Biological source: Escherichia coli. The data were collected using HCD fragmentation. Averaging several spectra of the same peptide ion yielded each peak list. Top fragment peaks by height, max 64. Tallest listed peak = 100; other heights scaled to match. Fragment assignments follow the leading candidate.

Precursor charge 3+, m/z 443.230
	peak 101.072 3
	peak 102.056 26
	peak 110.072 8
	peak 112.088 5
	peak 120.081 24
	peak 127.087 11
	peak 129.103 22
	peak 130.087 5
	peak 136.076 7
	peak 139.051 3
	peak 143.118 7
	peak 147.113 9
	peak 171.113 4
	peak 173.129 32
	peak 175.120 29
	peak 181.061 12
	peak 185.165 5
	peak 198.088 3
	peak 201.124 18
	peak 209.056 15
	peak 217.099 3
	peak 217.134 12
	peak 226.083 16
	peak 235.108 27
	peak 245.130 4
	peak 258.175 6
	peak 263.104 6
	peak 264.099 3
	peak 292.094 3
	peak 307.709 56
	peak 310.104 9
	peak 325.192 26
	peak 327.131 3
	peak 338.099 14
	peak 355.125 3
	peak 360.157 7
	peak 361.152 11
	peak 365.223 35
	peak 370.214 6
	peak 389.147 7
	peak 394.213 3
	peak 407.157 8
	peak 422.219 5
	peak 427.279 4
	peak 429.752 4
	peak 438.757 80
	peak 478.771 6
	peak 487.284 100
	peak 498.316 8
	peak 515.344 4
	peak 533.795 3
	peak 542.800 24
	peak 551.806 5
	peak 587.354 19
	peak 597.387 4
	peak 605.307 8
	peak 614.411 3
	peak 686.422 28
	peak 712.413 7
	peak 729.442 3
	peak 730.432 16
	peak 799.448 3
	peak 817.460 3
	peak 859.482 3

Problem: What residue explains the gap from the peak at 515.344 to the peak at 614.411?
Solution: The separation is 99.067, consistent with valine (V) at residue mass 99.068.

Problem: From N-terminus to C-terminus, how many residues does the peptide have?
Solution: 11 residues long.

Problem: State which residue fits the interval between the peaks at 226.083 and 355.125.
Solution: Gap of 129.042 observed, consistent with residue mass 129.043 for glutamate (E).

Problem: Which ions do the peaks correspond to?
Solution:
175.120 y1 +R
515.344 y4 +ALR
258.175 y4 2+
614.411 y5 +V
307.709 y5 2+
729.442 y6 +D
365.223 y6 2+
438.757 y7 2+ +F
487.284 y8 2+ +P
325.192 y8 3+
551.806 y9 2+ +E
226.083 b2 +E(-18.01)N
355.125 b3 +E
427.279 y3-NH3
498.316 y4-NH3
597.387 y5-NH3
712.413 y6-NH3
859.482 y7-NH3
429.752 y7-H2O 2+
478.771 y8-NH3 2+
542.800 y9-H2O 2+
209.056 b2-NH3
338.099 b3-NH3
198.088 a2
327.131 a3
143.118 internal VA-CO
171.113 internal VA
217.134 internal PF-CO
235.108 internal FD-CO
245.130 internal PF
263.104 internal FD
360.157 internal PFD
102.056 Imm-E
112.088 Imm-R-NH3
120.081 Imm-F

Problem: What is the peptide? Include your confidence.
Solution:
1. E(-18.01)NEPFDVALRR [99%]